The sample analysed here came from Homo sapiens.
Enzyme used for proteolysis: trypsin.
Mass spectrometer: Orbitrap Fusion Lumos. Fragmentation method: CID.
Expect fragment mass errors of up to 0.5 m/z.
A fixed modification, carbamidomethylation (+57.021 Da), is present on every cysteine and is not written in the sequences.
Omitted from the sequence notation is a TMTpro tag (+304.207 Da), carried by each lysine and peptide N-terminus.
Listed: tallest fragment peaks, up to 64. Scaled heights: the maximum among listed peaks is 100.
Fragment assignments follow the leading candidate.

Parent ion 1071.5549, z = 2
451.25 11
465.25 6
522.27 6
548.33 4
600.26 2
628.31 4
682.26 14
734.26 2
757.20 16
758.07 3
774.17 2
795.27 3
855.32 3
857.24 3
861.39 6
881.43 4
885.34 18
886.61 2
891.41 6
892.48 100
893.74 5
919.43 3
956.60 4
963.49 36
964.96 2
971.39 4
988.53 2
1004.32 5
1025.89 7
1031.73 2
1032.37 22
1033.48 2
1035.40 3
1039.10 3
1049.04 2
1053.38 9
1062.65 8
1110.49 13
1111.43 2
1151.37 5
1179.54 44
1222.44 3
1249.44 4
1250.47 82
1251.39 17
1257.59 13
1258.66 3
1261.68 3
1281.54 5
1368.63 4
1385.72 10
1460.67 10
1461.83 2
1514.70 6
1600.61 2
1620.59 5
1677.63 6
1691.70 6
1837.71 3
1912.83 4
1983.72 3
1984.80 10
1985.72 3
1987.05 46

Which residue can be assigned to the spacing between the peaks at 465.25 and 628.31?
The gap comes to 163.06. The residue that fits is tyrosine (Y), residue mass 163.06.

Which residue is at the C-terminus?
Residue: lysine (K).

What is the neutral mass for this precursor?
By the relation M = (m/z − 1.00728) × 2, M is 2141.095 Da.

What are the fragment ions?
451.25 (y1), 522.27 (y2), 682.26 (y3), 795.27 (y4), 892.48 (y5), 963.49 (y6), 1110.49 (y7), 1257.59 (y8), 1385.72 (y9), 1514.70 (y10), 465.25 (b1), 628.31 (b2), 757.20 (b3), 885.34 (b4), 1032.37 (b5), 1179.54 (b6), 1250.47 (b7), 1460.67 (b9), 1620.59 (b10), 1691.70 (b11), 1368.63 (y9-NH3), 600.26 (a2), 857.24 (a4), 1004.32 (a5), 1222.44 (a7), 1062.65 (prec-H2O^2), 758.07 (b3 13C), 1033.48 (b5 13C), 1111.43 (y7 13C), 1251.39 (b7 13C), 1258.66 (y8 13C), 1461.83 (b9 13C)

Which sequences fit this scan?
1. CYEQFFAPLCAK | 0.99